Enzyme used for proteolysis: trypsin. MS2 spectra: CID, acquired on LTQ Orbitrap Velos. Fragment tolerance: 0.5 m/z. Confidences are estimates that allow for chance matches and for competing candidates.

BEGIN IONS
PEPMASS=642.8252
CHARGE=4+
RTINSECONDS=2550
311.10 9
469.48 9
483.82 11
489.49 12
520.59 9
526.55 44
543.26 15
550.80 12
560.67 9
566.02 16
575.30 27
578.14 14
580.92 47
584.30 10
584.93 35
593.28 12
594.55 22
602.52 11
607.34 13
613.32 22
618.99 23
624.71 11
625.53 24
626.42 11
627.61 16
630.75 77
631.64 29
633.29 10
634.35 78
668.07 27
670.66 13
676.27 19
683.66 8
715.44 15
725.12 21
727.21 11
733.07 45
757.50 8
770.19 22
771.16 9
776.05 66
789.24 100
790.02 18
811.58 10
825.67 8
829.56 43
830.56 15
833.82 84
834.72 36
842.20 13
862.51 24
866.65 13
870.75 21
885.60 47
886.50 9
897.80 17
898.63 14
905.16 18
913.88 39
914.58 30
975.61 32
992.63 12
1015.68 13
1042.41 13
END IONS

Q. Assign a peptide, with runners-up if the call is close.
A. NRKPAQEIYSFNQYNATGLEPK
Estimated confidence: 0.99

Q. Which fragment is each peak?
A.
469.48,b8++
526.55,b13+++
543.26,y5
550.80,b9++
580.92,b14+++
594.55,b10++
668.07,b11++
715.44,y7
725.12,b12++
733.07,b19+++
776.05,b20+++
789.24,b13++
829.56,y8
830.56,y8 M+1
870.75,b14++
992.63,y9 or y17-H2O++

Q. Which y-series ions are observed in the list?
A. y5, y7 and y8.

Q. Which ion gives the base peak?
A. The signal at m/z 789.24 is annotated b13++: the first 13 residues (NRKPAQEIYSFNQ), charge 2+.

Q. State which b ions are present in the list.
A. b8, b9, b10, b11, b12, b13, b14, b19 and b20.